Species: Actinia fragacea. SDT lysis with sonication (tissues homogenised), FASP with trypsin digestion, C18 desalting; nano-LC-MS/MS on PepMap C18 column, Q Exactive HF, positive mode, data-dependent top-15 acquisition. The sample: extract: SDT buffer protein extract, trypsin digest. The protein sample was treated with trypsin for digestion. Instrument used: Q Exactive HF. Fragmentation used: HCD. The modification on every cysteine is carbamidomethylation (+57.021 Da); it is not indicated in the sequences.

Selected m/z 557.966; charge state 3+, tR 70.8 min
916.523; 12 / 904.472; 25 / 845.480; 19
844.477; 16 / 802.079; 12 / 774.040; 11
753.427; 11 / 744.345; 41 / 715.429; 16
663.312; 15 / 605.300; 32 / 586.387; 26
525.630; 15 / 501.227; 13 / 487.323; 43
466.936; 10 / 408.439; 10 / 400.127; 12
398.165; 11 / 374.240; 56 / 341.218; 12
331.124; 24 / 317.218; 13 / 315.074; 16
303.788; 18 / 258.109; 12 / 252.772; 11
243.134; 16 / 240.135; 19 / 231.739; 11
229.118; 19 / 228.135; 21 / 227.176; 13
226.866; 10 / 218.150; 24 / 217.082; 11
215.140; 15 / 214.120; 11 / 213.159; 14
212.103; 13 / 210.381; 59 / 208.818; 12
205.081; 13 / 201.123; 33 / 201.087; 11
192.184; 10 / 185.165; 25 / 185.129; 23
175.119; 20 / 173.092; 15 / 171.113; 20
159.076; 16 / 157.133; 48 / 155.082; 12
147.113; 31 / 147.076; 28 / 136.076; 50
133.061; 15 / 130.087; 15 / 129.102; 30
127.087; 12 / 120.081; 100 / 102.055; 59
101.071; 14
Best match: GTVQEEIAEEVIGVAK
Match probability: 99%
PTMs: none; Intensity explained: 32%; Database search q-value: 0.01; Protein match: phytanoyl-CoA dioxygenase (LOC116308777, A0A6P8J5X1); Location: 294-309; Observed mass: 1670.876 Da; Order taken from the database: G1-T2, V3-A8
Peaks accounted for: imm. E (102.055), y4 (374.240), y5 (487.323), y2-NH3 (201.123), y1 (147.113), y1-H2O (129.102), y6 (586.387), y2 (218.150), int(GVA) (228.135), b3-H2O (240.135), b2 (159.076), y8 (844.477), y7 (715.429), y1-NH3 (130.087), imm. Q (101.071), y3 (317.218), int(IGVA) (341.218)